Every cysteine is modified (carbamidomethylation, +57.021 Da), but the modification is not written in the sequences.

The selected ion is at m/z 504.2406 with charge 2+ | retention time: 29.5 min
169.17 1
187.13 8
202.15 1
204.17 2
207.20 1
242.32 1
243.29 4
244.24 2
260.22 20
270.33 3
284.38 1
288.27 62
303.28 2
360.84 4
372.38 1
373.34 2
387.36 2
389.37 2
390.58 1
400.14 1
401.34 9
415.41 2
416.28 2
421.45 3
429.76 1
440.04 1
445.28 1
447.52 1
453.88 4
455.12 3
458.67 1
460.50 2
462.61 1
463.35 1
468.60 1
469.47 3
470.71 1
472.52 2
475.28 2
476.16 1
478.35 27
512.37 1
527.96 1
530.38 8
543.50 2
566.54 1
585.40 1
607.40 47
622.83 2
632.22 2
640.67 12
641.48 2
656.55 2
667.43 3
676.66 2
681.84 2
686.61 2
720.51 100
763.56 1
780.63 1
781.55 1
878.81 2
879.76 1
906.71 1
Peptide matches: {"TWIEGVM[+15.9949]R": "99%"}
Elemental formula: C44H70N12O13S | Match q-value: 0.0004 | Source protein: Plasminogen (PLG, P00747) | Species: Homo sapiens | Cleavage: one end was not made by the enzyme | Order not shown by the fragments: V6-R8
Fragment annotation: 260.22 a2, 270.33 b2-H2O, 288.27 b2, 360.84 y6++, 373.34 a3, 401.34 b3, 421.45 y3, 453.88 y7++, 478.35 y4, 530.38 b4, 607.40 y5, 720.51 y6

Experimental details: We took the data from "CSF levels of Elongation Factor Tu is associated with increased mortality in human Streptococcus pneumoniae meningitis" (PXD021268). Organism: Homo sapiens. Experimental condition: material: cerebrospinal fluid; clinical group: pneumococcal meningitis; time: hospital admission, before antibiotics. The protease used was trypsin. Instrument = LTQ Orbitrap; fragmentation = CID. Expect fragment mass errors of up to 0.5 m/z.